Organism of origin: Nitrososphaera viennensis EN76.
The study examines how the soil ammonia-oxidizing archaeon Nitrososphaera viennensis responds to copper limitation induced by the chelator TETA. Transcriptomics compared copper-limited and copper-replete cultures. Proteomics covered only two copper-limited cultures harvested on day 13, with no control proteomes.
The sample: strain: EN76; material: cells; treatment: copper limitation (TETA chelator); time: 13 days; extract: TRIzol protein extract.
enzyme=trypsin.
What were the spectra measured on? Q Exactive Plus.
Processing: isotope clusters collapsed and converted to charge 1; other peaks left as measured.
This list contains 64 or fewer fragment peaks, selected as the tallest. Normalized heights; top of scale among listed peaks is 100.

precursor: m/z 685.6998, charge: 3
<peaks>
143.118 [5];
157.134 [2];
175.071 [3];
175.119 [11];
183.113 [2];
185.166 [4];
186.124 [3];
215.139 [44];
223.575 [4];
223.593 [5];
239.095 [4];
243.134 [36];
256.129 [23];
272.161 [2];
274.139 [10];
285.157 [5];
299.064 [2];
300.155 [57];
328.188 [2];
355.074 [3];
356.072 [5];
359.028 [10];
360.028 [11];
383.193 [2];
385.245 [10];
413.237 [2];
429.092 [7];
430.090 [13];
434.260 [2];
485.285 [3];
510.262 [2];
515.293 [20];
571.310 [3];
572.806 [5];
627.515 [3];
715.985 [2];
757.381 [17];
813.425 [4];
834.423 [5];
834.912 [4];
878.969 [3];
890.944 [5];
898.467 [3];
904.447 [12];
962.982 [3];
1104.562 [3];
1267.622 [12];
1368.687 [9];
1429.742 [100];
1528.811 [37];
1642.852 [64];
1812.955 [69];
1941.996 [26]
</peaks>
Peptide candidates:
1) IEGLNVGIDDAVRAAESVAR	90%
PTMs: none
Molecular formula: C86H147N27O31
Precursor error: +0.9 ppm
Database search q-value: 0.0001
Protein match: Putative FAD-dependent, fixCX-like electron-transfer flavoprotein (fixC, A0A060HIH7)
Location: 404-423
Organism: Nitrososphaera viennensis
Observed mass: 2054.078 Da
Stretches of unproven order: G7-D9, A11-A19
Peak annotations: 175.119 is y1+ | 215.139 is a2+ | 243.134 is b2+ | 272.161 is a3+ | 285.157 is internal-GLN | 300.155 is b3+ | 385.245 is a4+ | 413.237 is b4+ | 515.293 is y10++ | 572.806 is y11++ | 898.467 is y18-NH3++ | 962.982 is y19-NH3++ | 1429.742 is y14+ | 1528.811 is y15+ | 1642.852 is y16+ | 1812.955 is y18+ | 1941.996 is y19+